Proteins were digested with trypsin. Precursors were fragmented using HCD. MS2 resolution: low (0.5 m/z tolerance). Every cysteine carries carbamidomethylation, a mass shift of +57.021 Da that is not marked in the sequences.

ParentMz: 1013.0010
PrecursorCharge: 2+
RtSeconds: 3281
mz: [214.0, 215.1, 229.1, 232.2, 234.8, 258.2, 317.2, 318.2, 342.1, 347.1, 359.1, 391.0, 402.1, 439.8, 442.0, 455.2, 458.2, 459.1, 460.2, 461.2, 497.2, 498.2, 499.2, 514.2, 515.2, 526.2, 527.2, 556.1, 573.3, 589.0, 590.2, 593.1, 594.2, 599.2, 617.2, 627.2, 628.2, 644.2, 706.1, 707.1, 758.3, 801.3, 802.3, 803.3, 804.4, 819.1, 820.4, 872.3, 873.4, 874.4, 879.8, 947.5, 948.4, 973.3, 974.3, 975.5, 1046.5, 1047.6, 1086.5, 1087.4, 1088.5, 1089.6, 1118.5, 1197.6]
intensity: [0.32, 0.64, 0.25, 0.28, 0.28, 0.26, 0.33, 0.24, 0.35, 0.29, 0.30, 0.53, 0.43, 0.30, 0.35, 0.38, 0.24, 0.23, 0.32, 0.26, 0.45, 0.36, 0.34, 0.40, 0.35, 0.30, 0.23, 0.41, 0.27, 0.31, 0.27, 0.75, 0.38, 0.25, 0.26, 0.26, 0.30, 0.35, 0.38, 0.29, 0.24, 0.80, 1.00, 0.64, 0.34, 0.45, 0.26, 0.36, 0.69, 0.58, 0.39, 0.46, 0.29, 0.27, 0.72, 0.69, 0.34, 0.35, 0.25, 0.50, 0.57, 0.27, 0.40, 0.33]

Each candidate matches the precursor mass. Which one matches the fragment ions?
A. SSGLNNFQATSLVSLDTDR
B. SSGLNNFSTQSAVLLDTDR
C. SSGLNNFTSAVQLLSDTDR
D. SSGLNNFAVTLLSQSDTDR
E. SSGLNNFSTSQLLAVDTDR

Candidate C, SSGLNNFTSAVQLLSDTDR.

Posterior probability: 0.99
Labelled peaks: {"y5": 593.1, "y3": 391.0, "y8": 947.5, "y7": 819.1, "b6-NH3": 556.1, "y6": 706.1, "y5 13C": 594.2, "b5-NH3": 442.0, "y9": 1046.5, "b3-H2O": 214.0, "y8 13C": 948.4, "b3": 232.2, "b6": 573.3}